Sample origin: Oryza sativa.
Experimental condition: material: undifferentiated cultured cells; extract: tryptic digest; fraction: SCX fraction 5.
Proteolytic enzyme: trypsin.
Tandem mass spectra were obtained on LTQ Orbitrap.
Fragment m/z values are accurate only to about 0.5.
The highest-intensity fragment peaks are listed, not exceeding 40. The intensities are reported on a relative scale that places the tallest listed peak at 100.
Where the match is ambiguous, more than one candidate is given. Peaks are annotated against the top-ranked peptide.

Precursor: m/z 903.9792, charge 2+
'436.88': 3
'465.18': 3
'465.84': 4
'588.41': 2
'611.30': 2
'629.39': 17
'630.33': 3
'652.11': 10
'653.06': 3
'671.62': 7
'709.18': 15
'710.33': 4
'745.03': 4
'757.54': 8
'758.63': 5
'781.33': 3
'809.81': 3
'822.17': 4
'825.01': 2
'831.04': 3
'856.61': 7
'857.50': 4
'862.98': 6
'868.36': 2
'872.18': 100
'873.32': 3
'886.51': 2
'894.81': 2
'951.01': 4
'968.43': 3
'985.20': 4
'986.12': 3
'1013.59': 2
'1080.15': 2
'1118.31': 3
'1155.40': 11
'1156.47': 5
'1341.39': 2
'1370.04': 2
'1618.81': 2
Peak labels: {"629.39": "y6", "757.54": "y7 +K", "1155.40": "y11", "745.03": "y13 2+ +FW", "465.84": "b3 +[Acetyl]-M[Oxidation]EF", "652.11": "b4 +W", "709.18": "b5 +G", "822.17": "b6 +L", "781.33": "b13 2+", "611.30": "y6-H2O", "968.43": "y9-NH3", "630.33": "y6 isotope", "653.06": "b4 isotope", "710.33": "b5 isotope", "758.63": "y7 isotope", "1156.47": "y11 isotope"}
Best candidate: [Acetyl]-M[Oxidation]EFWGLEVKPGQTVK, 99%
Molecular formula: C83H127N19O24S
Monoisotopic mass: 1805.9022 Da
Backbone bonds with an ion: 8 of 14
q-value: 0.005